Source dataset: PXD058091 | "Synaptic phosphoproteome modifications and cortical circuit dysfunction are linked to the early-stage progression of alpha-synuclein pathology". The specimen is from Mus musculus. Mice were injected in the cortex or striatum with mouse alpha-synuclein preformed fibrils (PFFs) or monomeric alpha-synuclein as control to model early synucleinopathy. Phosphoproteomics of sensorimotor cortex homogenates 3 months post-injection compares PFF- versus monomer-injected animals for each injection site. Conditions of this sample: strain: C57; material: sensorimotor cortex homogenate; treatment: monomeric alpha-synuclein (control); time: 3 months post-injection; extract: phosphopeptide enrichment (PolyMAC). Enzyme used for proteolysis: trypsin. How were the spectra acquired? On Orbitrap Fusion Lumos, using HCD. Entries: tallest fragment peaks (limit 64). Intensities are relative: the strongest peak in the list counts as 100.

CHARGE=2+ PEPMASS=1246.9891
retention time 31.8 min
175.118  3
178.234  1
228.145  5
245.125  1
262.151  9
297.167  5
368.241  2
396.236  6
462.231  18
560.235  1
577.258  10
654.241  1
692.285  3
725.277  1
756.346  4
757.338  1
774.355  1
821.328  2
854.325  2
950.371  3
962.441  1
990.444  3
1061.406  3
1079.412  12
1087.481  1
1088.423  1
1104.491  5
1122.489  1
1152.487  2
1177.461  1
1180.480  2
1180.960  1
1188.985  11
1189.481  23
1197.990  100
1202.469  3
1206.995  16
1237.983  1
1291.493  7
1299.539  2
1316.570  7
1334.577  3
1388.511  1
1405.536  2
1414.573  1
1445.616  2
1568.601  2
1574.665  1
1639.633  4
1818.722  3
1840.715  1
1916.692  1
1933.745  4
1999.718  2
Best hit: RAS[Phospho]VC[Carbamidomethyl]AEAYNPDEEEDDAESR (90%)
Chemical formula: C95H146N29O46PS | Monoisotopic mass: 2491.9435 Da | Mass error: +8.1 ppm | Bond coverage: 15 of 20 | Neutral mass: 2491.964 Da | Order not shown by the fragments: R1-A2, S3-C5, P11-D12, A18-E19
Ion assignments: 175.12 = y1; 228.15 = b2; 245.13 = y2-NH3; 262.15 = y2; 297.17 = b3-H3PO4; 396.24 = b4-H3PO4; 462.23 = y4; 560.24 = y5-NH3; 577.26 = y5; 654.24 = b5; 692.29 = y6; 725.28 = b6; 756.35 = b7-H3PO4; 821.33 = y7; 854.33 = b7; 950.37 = y8; 990.44 = b9-H3PO4; 1061.41 = y9-H2O; 1079.41 = y9; 1088.42 = b9; 1104.49 = b10-H3PO4; 1197.99 = precursor-H3PO4^2; 1202.47 = b10; 1237.98 = precursor-H2O^2; 1291.49 = y11; 1316.57 = b12-H3PO4; 1388.51 = y12-NH3; 1405.54 = y12; 1445.62 = b13-H3PO4; 1568.60 = y13; 1574.67 = b14-H3PO4; 1639.63 = y14; 1818.72 = b16-H3PO4; 1916.69 = b16; 1933.75 = b17-H3PO4